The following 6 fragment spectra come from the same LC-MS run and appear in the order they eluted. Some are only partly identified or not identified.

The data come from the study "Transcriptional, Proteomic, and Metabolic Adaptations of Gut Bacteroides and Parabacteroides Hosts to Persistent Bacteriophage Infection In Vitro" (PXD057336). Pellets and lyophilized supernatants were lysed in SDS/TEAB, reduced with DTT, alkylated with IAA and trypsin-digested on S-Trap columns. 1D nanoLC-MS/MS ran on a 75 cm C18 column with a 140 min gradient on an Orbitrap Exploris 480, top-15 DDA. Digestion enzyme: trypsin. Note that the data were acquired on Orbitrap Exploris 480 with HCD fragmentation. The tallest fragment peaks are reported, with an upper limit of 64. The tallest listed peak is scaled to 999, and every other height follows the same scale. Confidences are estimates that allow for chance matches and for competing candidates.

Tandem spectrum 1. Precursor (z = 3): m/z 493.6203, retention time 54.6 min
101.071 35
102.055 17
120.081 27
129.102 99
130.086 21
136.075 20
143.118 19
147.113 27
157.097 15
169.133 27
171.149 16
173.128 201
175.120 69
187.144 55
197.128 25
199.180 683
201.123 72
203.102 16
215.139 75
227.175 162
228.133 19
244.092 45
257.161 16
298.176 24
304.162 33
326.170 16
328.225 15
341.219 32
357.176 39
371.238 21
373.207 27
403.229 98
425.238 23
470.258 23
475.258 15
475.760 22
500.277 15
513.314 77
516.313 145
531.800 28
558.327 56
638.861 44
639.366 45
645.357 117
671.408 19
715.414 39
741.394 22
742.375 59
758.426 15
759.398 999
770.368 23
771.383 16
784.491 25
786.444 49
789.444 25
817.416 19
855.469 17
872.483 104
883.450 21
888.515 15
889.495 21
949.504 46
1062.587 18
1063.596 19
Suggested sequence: TVTLLYASKEPVR picked at isotope +2 (95%)
Molecular formula: C67H113N17O20
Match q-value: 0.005
Fragment annotation:
101.071 35 unknown
102.055 17 immonium E
120.081 27 unknown
129.102 99 unknown
130.086 21 unknown
136.075 20 immonium Y
143.118 19 unknown
147.113 27 unknown
157.097 15 unknown
169.133 27 unknown
171.149 16 unknown
173.128 201 a(2)
175.120 69 y(1)
187.144 55 unknown
197.128 25 unknown
199.180 683 unknown
201.123 72 b(2)
203.102 16 unknown
215.139 75 unknown
227.175 162 unknown
228.133 19 unknown
244.092 45 unknown
257.161 16 y(2)-NH3
298.176 24 unknown
304.162 33 unknown
326.170 16 unknown
328.225 15 unknown
341.219 32 unknown
357.176 39 unknown
371.238 21 y(3)
373.207 27 unknown
403.229 98 unknown
425.238 23 unknown
470.258 23 unknown
475.258 15 y(8)^2
475.760 22 y(8)^2 13C
500.277 15 y(4)
513.314 77 unknown
516.313 145 unknown
531.800 28 y(9)^2
558.327 56 unknown
638.861 44 y(11)^2
639.366 45 y(11)^2 13C
645.357 117 unknown
671.408 19 unknown
715.414 39 y(6)
741.394 22 unknown
742.375 59 unknown
758.426 15 unknown
759.398 999 unknown
770.368 23 unknown
771.383 16 unknown
784.491 25 unknown
786.444 49 y(7)
789.444 25 unknown
817.416 19 unknown
855.469 17 unknown
872.483 104 unknown
883.450 21 unknown
888.515 15 unknown
889.495 21 unknown
949.504 46 y(8)
1062.587 18 y(9)
1063.596 19 y(9) 13C

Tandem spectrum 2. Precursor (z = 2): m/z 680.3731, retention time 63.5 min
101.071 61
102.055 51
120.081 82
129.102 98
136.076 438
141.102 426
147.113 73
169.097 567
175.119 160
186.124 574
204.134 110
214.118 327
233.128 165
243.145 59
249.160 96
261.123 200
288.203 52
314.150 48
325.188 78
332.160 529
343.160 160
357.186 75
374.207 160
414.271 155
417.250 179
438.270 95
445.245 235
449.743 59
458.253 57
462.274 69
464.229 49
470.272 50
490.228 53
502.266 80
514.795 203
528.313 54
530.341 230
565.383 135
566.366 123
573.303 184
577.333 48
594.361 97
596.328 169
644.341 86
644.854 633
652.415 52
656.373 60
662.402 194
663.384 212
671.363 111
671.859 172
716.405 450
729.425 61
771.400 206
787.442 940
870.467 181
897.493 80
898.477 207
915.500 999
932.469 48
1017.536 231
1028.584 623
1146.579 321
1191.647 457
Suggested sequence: APYLQAADNKLR (99%)
Molecular formula: C60H98N18O18
Precursor mass error: +0.7 ppm
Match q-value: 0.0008
Fragment annotation:
101.071 61 immonium Q
102.055 51 unknown
120.081 82 unknown
129.102 98 unknown
136.076 438 immonium Y
141.102 426 a(2)
147.113 73 unknown
169.097 567 b(2)
175.119 160 y(1)
186.124 574 unknown
204.134 110 unknown
214.118 327 unknown
233.128 165 PY-CO internal
243.145 59 NK internal
249.160 96 unknown
261.123 200 PY internal
288.203 52 y(2)
314.150 48 b(3)-H2O
325.188 78 unknown
332.160 529 b(3)
343.160 160 unknown
357.186 75 unknown
374.207 160 PYL internal
414.271 155 unknown
417.250 179 a(4)
438.270 95 unknown
445.245 235 b(4)
449.743 59 y(8)-NH3^2
458.253 57 y(8)^2
462.274 69 unknown
464.229 49 unknown
470.272 50 unknown
490.228 53 unknown
502.266 80 PYLQ internal
514.795 203 y(9)^2
528.313 54 unknown
530.341 230 y(4)
565.383 135 unknown
566.366 123 unknown
573.303 184 b(5)
577.333 48 unknown
594.361 97 unknown
596.328 169 y(10)^2
644.341 86 b(6)
644.854 633 y(11)^2
652.415 52 unknown
656.373 60 unknown
662.402 194 unknown
663.384 212 unknown
671.363 111 precursor-H2O^2
671.859 172 precursor-NH3^2
716.405 450 y(6)
729.425 61 unknown
771.400 206 unknown
787.442 940 y(7)
870.467 181 unknown
897.493 80 y(8)-H2O
898.477 207 y(8)-NH3
915.500 999 y(8)
932.469 48 unknown
1017.536 231 unknown
1028.584 623 y(9)
1146.579 321 unknown
1191.647 457 y(10)

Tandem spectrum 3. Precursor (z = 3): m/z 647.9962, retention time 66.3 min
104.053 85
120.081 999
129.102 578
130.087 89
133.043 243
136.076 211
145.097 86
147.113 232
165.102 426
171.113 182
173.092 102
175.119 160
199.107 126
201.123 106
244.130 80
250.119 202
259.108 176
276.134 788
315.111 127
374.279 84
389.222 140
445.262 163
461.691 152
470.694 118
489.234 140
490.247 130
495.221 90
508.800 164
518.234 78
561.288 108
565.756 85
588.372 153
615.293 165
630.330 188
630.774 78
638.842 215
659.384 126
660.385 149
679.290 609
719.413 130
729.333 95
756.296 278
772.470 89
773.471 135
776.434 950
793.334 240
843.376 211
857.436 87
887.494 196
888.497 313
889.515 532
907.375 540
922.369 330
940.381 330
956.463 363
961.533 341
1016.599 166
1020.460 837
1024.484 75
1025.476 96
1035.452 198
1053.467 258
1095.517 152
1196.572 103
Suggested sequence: VEHEC(+57.02)TPSILGMVDKVK (99%)
Molecular formula: C83H140N22O27S2
Precursor mass error: -1.6 ppm
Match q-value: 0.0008
Organism: Bacteroides intestinalis
Fragment annotation:
104.053 85 immonium M
120.081 999 unknown
129.102 578 y(1)-H2O
130.087 89 y(1)-NH3
133.043 243 immonium C(cam)
136.076 211 unknown
145.097 86 unknown
147.113 232 y(1)
165.102 426 unknown
171.113 182 unknown
173.092 102 unknown
175.119 160 unknown
199.107 126 unknown
201.123 106 a(2)
244.130 80 unknown
250.119 202 unknown
259.108 176 unknown
276.134 788 unknown
315.111 127 unknown
374.279 84 y(3)
389.222 140 unknown
445.262 163 y(8)^2
461.691 152 b(8)-H2O^2
470.694 118 b(8)^2
489.234 140 unknown
490.247 130 unknown
495.221 90 b(4)
508.800 164 unknown
518.234 78 b(9)-H2O^2
561.288 108 unknown
565.756 85 unknown
588.372 153 y(5)
615.293 165 unknown
630.330 188 unknown
630.774 78 unknown
638.842 215 unknown
659.384 126 unknown
660.385 149 unknown
679.290 609 unknown
719.413 130 y(6)
729.333 95 unknown
756.296 278 b(6)
772.470 89 unknown
773.471 135 unknown
776.434 950 y(7)
793.334 240 unknown
843.376 211 unknown
857.436 87 y(15)^2
887.494 196 unknown
888.497 313 unknown
889.515 532 y(8)
907.375 540 unknown
922.369 330 b(8)-H2O
940.381 330 b(8)
956.463 363 unknown
961.533 341 unknown
1016.599 166 unknown
1020.460 837 unknown
1024.484 75 unknown
1025.476 96 a(9)
1035.452 198 b(9)-H2O
1053.467 258 b(9)
1095.517 152 unknown
1196.572 103 unknown

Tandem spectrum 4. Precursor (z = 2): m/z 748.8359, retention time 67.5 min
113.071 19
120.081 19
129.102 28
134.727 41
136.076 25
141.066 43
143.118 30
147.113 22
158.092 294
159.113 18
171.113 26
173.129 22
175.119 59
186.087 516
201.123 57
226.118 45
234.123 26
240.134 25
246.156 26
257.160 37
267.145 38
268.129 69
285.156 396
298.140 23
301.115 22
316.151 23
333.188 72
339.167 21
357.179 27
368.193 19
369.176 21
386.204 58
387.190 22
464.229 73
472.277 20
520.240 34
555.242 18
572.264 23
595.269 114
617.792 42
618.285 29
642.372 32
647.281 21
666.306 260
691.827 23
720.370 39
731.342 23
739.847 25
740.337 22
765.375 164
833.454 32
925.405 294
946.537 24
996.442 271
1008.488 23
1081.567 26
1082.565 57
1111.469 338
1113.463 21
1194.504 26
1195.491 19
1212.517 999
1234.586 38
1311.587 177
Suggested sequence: NAVTDAC(+57.02)VAMMSAR (99%)
Molecular formula: C58H101N19O21S3
Precursor mass error: -0.6 ppm
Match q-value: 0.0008
Fragment annotation:
113.071 19 unknown
120.081 19 unknown
129.102 28 unknown
134.727 41 unknown
136.076 25 unknown
141.066 43 unknown
143.118 30 AV-CO internal
147.113 22 unknown
158.092 294 a(2)
159.113 18 unknown
171.113 26 AV internal
173.129 22 VT-CO internal
175.119 59 y(1)
186.087 516 b(2)
201.123 57 VT internal
226.118 45 unknown
234.123 26 unknown
240.134 25 unknown
246.156 26 y(2)
257.160 37 a(3)
267.145 38 b(3)-H2O
268.129 69 b(3)-NH3
285.156 396 b(3)
298.140 23 VTD-H2O internal
301.115 22 unknown
316.151 23 VTD internal
333.188 72 y(3)
339.167 21 unknown
357.179 27 unknown
368.193 19 b(4)-H2O
369.176 21 b(4)-NH3
386.204 58 b(4)
387.190 22 AVTD internal
464.229 73 y(4)
472.277 20 unknown
520.240 34 unknown
555.242 18 b(6)-NH3
572.264 23 b(6)
595.269 114 y(5)
617.792 42 unknown
618.285 29 unknown
642.372 32 unknown
647.281 21 unknown
666.306 260 y(6)
691.827 23 unknown
720.370 39 unknown
731.342 23 unknown
739.847 25 unknown
740.337 22 unknown
765.375 164 y(7)
833.454 32 unknown
925.405 294 y(8)
946.537 24 unknown
996.442 271 y(9)
1008.488 23 unknown
1081.567 26 unknown
1082.565 57 unknown
1111.469 338 y(10)
1113.463 21 unknown
1194.504 26 y(11)-H2O
1195.491 19 y(11)-NH3
1212.517 999 y(11)
1234.586 38 unknown
1311.587 177 y(12)

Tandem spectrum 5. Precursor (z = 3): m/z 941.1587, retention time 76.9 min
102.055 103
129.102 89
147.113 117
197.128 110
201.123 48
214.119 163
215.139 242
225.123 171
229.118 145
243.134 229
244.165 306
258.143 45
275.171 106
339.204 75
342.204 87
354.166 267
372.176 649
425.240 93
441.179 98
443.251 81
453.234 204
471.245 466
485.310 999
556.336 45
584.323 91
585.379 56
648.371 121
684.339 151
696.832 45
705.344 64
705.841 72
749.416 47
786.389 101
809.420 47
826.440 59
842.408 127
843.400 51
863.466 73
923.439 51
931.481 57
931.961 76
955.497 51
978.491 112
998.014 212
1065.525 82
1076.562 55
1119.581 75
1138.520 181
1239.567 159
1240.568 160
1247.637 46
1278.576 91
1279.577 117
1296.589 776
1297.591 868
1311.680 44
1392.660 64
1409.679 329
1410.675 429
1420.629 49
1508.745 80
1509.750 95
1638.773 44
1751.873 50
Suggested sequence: VNLGAQSGVPSNIKDGSQLIGTPPMDPK picked at isotope +1 (90%)
Molecular formula: C121H202N34O41S
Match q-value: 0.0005
Organism: Bacteroides intestinalis
Fragment annotation:
102.055 103 unknown
129.102 89 y(1)-H2O
147.113 117 y(1)
197.128 110 unknown
201.123 48 unknown
214.119 163 b(2)
215.139 242 unknown
225.123 171 unknown
229.118 145 unknown
243.134 229 unknown
244.165 306 y(2)
258.143 45 unknown
275.171 106 unknown
339.204 75 unknown
342.204 87 unknown
354.166 267 unknown
372.176 649 unknown
425.240 93 unknown
441.179 98 unknown
443.251 81 unknown
453.234 204 unknown
471.245 466 unknown
485.310 999 unknown
556.336 45 unknown
584.323 91 unknown
585.379 56 unknown
648.371 121 unknown
684.339 151 y(6)
696.832 45 unknown
705.344 64 unknown
705.841 72 unknown
749.416 47 unknown
786.389 101 unknown
809.420 47 b(9)-NH3
826.440 59 b(9)
842.408 127 y(8)
843.400 51 unknown
863.466 73 unknown
923.439 51 unknown
931.481 57 unknown
931.961 76 unknown
955.497 51 y(9)
978.491 112 unknown
998.014 212 y(19)^2
1065.525 82 unknown
1076.562 55 unknown
1119.581 75 y(22)^2
1138.520 181 unknown
1239.567 159 unknown
1240.568 160 unknown
1247.637 46 y(25)^2
1278.576 91 unknown
1279.577 117 unknown
1296.589 776 unknown
1297.591 868 unknown
1311.680 44 unknown
1392.660 64 unknown
1409.679 329 unknown
1410.675 429 unknown
1420.629 49 unknown
1508.745 80 unknown
1509.750 95 unknown
1638.773 44 unknown
1751.873 50 unknown

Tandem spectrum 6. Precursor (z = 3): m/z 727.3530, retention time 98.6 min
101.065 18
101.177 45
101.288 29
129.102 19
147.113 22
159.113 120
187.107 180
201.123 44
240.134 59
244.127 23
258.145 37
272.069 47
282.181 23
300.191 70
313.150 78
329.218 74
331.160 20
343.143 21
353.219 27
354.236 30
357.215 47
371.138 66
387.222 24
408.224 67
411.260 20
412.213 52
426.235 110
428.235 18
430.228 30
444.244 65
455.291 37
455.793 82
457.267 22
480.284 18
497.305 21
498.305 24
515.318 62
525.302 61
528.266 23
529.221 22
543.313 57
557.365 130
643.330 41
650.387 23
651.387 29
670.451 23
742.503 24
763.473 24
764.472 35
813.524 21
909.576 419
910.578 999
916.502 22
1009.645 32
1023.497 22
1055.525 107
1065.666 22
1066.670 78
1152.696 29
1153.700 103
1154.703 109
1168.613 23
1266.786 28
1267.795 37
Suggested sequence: C(+57.02)Q(-17.03)VLDGGGEILPSEVPHFSR (40%)
Fragment annotation:
101.065 18 unknown
101.177 45 unknown
101.288 29 unknown
129.102 19 unknown
147.113 22 unknown
159.113 120 unknown
187.107 180 unknown
201.123 44 unknown
240.134 59 unknown
244.127 23 unknown
258.145 37 unknown
272.069 47 b(2)
282.181 23 unknown
300.191 70 unknown
313.150 78 unknown
329.218 74 unknown
331.160 20 unknown
343.143 21 a(3)
353.219 27 unknown
354.236 30 unknown
357.215 47 unknown
371.138 66 b(3)
387.222 24 unknown
408.224 67 unknown
411.260 20 unknown
412.213 52 unknown
426.235 110 unknown
428.235 18 unknown
430.228 30 unknown
444.244 65 unknown
455.291 37 unknown
455.793 82 unknown
457.267 22 unknown
480.284 18 unknown
497.305 21 unknown
498.305 24 unknown
515.318 62 unknown
525.302 61 unknown
528.266 23 y(9)^2
529.221 22 unknown
543.313 57 unknown
557.365 130 unknown
643.330 41 y(5)
650.387 23 unknown
651.387 29 unknown
670.451 23 unknown
742.503 24 unknown
763.473 24 unknown
764.472 35 unknown
813.524 21 unknown
909.576 419 unknown
910.578 999 unknown
916.502 22 unknown
1009.645 32 unknown
1023.497 22 unknown
1055.525 107 y(9)
1065.666 22 unknown
1066.670 78 unknown
1152.696 29 unknown
1153.700 103 unknown
1154.703 109 unknown
1168.613 23 y(10)
1266.786 28 unknown
1267.795 37 unknown